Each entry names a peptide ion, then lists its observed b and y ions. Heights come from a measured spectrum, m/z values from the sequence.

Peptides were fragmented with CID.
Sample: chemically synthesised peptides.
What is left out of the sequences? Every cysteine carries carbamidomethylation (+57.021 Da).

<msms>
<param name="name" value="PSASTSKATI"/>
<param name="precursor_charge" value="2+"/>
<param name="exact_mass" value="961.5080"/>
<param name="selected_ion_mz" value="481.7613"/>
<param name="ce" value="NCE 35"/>
<masses>185.09 233.15 256.13 304.19 330.17 343.16 365.69 389.72 416.21 432.28 433.23 444.21 519.31 531.24 620.36 659.34 707.39 730.37 778.43 831.42 865.46</masses>
<heights>38 32 25 5 5 30 2 5 77 18 5 20 43 12 48 35 77 38 100 40 60</heights>
<label>"b2" "y2" "b3" "y3" "b7^2" "b4" "b8^2" "y8^2" "b9^2" "y4" "y9^2" "b5" "y5" "b6" "y6" "b7" "y7" "b8" "y8" "b9" "y9"</label>
</msms>

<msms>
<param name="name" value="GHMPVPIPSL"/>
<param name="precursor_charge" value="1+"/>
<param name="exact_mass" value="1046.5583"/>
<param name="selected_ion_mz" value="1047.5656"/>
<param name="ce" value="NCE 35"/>
<masses>316.19 326.13 423.18 522.25 526.32 619.30 625.39 722.44 732.39 829.44 853.49 916.47 990.54</masses>
<heights>12 10 2 38 27 3 2 43 100 3 36 15 2</heights>
<label>"y3" "b3" "b4" "b5" "y5" "b6" "y6" "y7" "b7" "b8" "y8" "b9" "y9"</label>
</msms>

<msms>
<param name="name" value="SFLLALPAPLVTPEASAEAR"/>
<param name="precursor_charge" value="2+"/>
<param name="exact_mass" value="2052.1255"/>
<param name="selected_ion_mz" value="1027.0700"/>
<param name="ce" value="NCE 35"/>
<masses>348.19 461.28 515.76 532.31 533.27 620.83 645.40 704.88 761.42 813.49 830.40 853.48 910.54 931.45 1122.69 1223.74 1240.65 1311.69 1408.74 1521.83 1592.86</masses>
<heights>1 1 5 10 4 2 18 4 7 4 7 1 1 9 3 2 18 3 100 4 2</heights>
<label>"b3" "b4" "y10^2" "b5" "y5" "y12^2" "b6" "y14^2" "y15^2" "b8" "y8" "y17^2" "b9" "y9" "b11" "b12" "y12" "y13" "y14" "y15" "y16"</label>
</msms>

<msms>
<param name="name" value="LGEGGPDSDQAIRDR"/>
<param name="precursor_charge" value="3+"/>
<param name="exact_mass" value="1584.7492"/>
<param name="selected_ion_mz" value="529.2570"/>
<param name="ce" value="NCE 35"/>
<masses>171.11 175.12 300.16 357.18 379.72 414.20 437.23 480.75 511.25 538.26 586.79 615.30 643.81 706.33 708.33 736.84 828.34</masses>
<heights>6 1 7 3 8 2 4 9 2 3 21 18 99 3 68 100 1</heights>
<label>"b2" "y1" "b3" "b4" "y6^2" "b5" "y7^2" "y8^2" "b6" "y9^2" "y10^2" "y11^2" "y12^2" "b14^2" "y13^2" "y14^2" "b9"</label>
</msms>

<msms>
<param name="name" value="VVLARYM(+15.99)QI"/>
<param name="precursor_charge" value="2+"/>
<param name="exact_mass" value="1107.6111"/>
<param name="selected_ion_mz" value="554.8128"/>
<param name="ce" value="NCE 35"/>
<masses>199.14 260.16 312.23 383.27 407.20 425.24 455.74 489.27 505.28 539.37 570.26 702.43 726.36 797.40 849.47 910.48 977.52 1009.55</masses>
<heights>20 11 11 6 10 5 76 90 5 17 11 11 28 48 43 100 10 2</heights>
<label>"b2" "y2" "b3" "b4" "y3" "b7^2" "y7^2" "b8^2" "y8^2" "b5" "y4" "b6" "y5" "y6" "b7" "y7" "b8" "y8"</label>
</msms>

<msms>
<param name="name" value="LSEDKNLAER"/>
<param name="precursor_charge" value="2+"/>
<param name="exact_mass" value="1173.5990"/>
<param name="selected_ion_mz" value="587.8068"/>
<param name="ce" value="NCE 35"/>
<masses>175.12 201.12 304.16 330.17 365.71 375.20 423.23 445.19 488.28 531.26 573.29 602.33 687.33 730.42 800.41 845.45 871.45 974.49 1000.49 1061.52</masses>
<heights>4 5 5 2 8 17 14 14 39 100 7 48 5 36 7 31 3 16 7 4</heights>
<label>"y1" "b2" "y2" "b3" "y6^2" "y3" "y7^2" "b4" "y4" "y9^2" "b5" "y5" "b6" "y6" "b7" "y7" "b8" "y8" "b9" "y9"</label>
</msms>

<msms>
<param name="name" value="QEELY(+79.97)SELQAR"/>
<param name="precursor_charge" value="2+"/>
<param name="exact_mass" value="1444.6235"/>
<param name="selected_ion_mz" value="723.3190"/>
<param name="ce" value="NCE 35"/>
<masses>246.16 258.11 352.19 374.21 387.15 473.71 487.30 500.24 530.25 594.77 616.34 659.29 703.37 743.26 830.30 946.40 959.34 1059.49 1072.42 1188.53 1200.48 1271.52 1317.57</masses>
<heights>13 6 2 29 3 5 20 19 33 37 11 6 59 2 1 100 3 11 6 4 3 4 3</heights>
<label>"y2" "b2" "y6^2" "y3" "b3" "y7^2" "y4" "b4" "y8^2" "y9^2" "y5" "y10^2" "y6" "b5" "b6" "y7" "b7" "y8" "b8" "y9" "b9" "b10" "y10"</label>
</msms>

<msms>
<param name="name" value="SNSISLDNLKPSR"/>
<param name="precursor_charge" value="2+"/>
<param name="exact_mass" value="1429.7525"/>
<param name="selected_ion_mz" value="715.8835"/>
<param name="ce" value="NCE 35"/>
<masses>202.08 262.15 289.11 357.72 359.20 402.20 415.23 471.77 487.30 489.23 515.29 571.83 585.31 600.38 602.31 615.35 628.83 672.37 829.45 831.38 942.54 944.47 1029.57 1072.56 1142.65 1169.62 1229.68 1256.65</masses>
<heights>2 3 9 6 100 3 3 6 41 4 28 13 4 14 6 46 4 15 47 5 26 26 90 12 8 1 6 3</heights>
<label>"b2" "y2" "b3" "y6^2" "y3" "b4" "y7^2" "y8^2" "y4" "b5" "y9^2" "y10^2" "b11^2" "y5" "b6" "y11^2" "b12^2" "y12^2" "y7" "b8" "y8" "b9" "y9" "b10" "y10" "b11" "y11" "b12"</label>
</msms>

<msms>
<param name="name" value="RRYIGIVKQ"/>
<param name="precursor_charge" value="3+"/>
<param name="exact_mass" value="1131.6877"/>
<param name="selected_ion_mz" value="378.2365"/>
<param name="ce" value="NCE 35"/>
<masses>147.08 275.17 313.21 323.69 329.22 380.23 429.77 493.82</masses>
<heights>15 1 2 3 1 1 20 100</heights>
<label>"y1" "y2" "b2" "b5^2" "y6^2" "b6^2" "b7^2" "b8^2"</label>
</msms>

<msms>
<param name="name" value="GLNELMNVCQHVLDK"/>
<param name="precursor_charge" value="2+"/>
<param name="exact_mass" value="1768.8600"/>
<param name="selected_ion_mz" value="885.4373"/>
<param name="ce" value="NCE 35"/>
<masses>262.14 285.16 375.22 414.20 450.22 474.29 499.76 527.28 556.78 611.35 622.30 648.79 658.32 678.84 698.33 739.41 743.36 754.87 772.37 800.38 812.38 856.93 871.43 899.44 998.51 1031.46 1112.55 1159.52 1243.59 1296.58 1356.68 1395.65 1485.72 1508.73 1599.76 1623.76</masses>
<heights>4 2 21 8 2 12 7 14 1 23 5 3 9 12 3 17 10 6 5 29 8 6 21 74 37 4 100 6 98 20 25 49 5 34 1 20</heights>
<label>"y2" "b3" "y3" "b4" "y7^2" "y4" "y8^2" "b5" "y9^2" "y5" "y10^2" "b11^2" "b6" "y11^2" "b12^2" "y6" "y12^2" "b13^2" "b7" "y13^2" "b14^2" "y14^2" "b8" "y7" "y8" "b9" "y9" "b10" "y10" "b11" "y11" "b12" "y12" "b13" "y13" "b14"</label>
</msms>